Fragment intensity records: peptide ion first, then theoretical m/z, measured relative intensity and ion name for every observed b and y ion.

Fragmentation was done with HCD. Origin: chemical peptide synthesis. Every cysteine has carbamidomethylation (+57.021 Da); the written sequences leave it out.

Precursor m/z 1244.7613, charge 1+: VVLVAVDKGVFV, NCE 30
199.144	0.24 b2
312.228	0.64 b3
411.297	0.38 b4
482.334	1.00 b5
549.340	0.32 y5
581.402	0.29 b6
664.366	0.25 y6
696.429	0.15 b7
763.435	0.16 y7
824.524	0.09 b8
834.472	0.12 y8
881.545	0.65 b9
980.614	0.71 b10
1127.682	0.16 b11

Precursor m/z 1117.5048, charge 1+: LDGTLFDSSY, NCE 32
182.081	0.11 y1
229.118	0.22 b2
269.113	0.19 y2
286.140	0.17 b3
356.145	0.14 y3
387.187	1.00 b4
500.271	0.21 b5
618.241	0.13 y5
647.340	0.13 b6
731.325	0.05 y6
762.367	0.10 b7

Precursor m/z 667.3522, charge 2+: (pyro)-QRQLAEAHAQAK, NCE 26
147.113	0.06 y1
218.150	0.14 y2
268.140	0.13 b2
346.208	0.18 y3
396.199	0.03 b3
417.246	0.26 y4
459.233	0.19 b8++
494.752	0.24 b9++
509.283	0.03 b4
554.305	0.09 y5
558.781	1.00 b10++
580.320	0.09 b5
594.299	0.95 b11++
625.342	0.16 y6
709.363	0.22 b6
754.384	0.04 y7
780.400	0.13 b7
825.421	0.04 y8
917.459	0.21 b8
938.505	0.01 y9
988.496	0.20 b9
1066.564	0.06 y10
1116.554	0.11 b10

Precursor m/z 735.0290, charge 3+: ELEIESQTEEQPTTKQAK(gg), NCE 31
131.081	0.03 y1++
243.134	0.40 b2
261.156	0.32 y1
332.193	0.20 y2
372.177	0.29 b3
444.251	0.17 y7++
460.251	0.04 y3
485.261	0.06 b4
588.346	0.14 y4
687.847	0.04 y11++
689.394	0.12 y5
790.442	0.09 y6
795.392	0.11 y13++
829.394	0.04 b7
859.913	0.07 y14++
887.495	1.00 y7
916.455	0.05 y15++
1144.596	0.06 y9
1273.638	0.05 y10
1374.686	0.05 y11

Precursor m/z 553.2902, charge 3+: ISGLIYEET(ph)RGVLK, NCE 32
147.113	0.63 y1
201.123	0.59 b2
258.145	0.68 b3
260.197	0.47 y2
371.229	0.22 b4
416.287	0.09 y4
572.388	0.13 y5
587.779	0.29 y9++
644.321	0.35 y10++
700.863	0.12 y11++
729.374	0.52 y12++
772.890	1.00 y13++
1011.487	0.10 y8
1174.550	0.34 y9

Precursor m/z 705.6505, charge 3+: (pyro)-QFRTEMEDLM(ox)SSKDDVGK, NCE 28
147.113	0.38 y1
204.134	0.63 y2
259.108	0.03 b2
303.203	0.93 y3
323.153	0.02 b5++
374.695	0.06 y7++
388.673	0.02 b6++
415.209	0.05 b3
453.195	0.06 b7++
491.729	0.25 y9++
510.708	0.11 b8++
533.257	0.13 y5
548.271	0.54 y10++
567.250	0.07 b9++
605.785	0.14 y11++
640.768	0.06 b10++
645.299	0.28 b5
661.352	0.13 y6
670.306	0.04 y12++
735.826	0.04 y13++
748.384	0.21 y7
776.340	0.30 b6
800.347	0.03 y14++
835.416	0.61 y8
849.361	0.16 b14++
905.382	0.20 b7
906.874	0.69 b15++
956.409	0.05 b16++
982.451	0.20 y9
984.919	0.03 b17++
1020.409	1.00 b8
1133.493	0.36 b9
1280.529	0.10 b10
1367.561	0.03 b11
1454.593	0.06 b12

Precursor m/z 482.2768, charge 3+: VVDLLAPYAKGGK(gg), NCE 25
199.144	0.22 b2
261.156	0.09 y1
314.171	0.14 b3
417.727	1.00 y7++
427.255	0.14 b4
453.246	0.21 y8++
503.294	0.13 y4
509.788	0.05 y9++
540.339	0.13 b5
566.330	0.04 y10++
574.331	0.27 y5
611.376	0.13 b6
623.843	0.12 y11++
673.377	0.04 y12++
708.429	0.03 b7
737.394	0.20 y6
834.447	0.95 y7
905.484	0.33 y8
1018.568	0.09 y9